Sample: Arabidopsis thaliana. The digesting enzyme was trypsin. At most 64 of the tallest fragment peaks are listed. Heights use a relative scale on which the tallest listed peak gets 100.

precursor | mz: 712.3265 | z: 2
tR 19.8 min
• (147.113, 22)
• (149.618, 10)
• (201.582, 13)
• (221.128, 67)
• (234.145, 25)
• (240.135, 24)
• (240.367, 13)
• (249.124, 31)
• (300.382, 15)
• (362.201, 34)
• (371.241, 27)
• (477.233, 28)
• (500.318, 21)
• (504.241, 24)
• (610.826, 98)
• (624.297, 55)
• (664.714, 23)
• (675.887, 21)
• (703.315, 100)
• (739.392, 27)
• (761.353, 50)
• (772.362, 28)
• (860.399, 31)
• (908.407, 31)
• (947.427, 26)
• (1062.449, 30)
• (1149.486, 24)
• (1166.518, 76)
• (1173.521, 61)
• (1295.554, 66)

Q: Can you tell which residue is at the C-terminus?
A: Lysine, i.e. K.

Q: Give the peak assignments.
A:
147.113	y1 +K
234.145	y2 +S
362.201	y3 +Q
477.233	y4 +D
624.297	y5 +F
761.353	y6 +H
1166.518	y9 +EEF
1295.554	y10 +E
947.427	b7
1062.449	b8 +D
1149.486	y9-NH3
240.135	b2-H2O
703.315	precursor-H2O++

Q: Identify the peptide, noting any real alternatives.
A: KEEEFHFDQSK
P(correct): 99%